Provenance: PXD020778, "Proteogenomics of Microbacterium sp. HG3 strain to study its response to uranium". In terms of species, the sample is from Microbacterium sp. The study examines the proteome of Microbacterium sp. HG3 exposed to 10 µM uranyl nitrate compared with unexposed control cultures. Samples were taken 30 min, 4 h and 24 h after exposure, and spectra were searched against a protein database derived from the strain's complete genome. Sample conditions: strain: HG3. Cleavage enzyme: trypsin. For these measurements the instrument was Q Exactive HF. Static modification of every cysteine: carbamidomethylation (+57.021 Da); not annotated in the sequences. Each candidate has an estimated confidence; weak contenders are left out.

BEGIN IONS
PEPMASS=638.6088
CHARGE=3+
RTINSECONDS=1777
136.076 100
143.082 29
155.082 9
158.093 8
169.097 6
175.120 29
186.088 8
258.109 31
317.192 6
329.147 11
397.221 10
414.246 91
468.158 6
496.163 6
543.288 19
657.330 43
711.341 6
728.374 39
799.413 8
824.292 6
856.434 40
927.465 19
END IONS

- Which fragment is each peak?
  175.120 y1, 317.192 y3, 414.246 y4, 543.288 y5, 657.330 y6, 728.374 y7, 799.413 y8, 856.434 y9, 927.465 y10, 143.082 b2, 258.109 b3, 329.147 b4, 824.292 b8, 158.093 y1-NH3, 397.221 y4-NH3, 711.341 y7-NH3, 169.097 int. PA, 186.088 int. AN, 136.076 Y immonium

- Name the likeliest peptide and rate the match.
  #1 AADAYCDGYAGAANEPAAR (99%)

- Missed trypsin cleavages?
  Count: 0.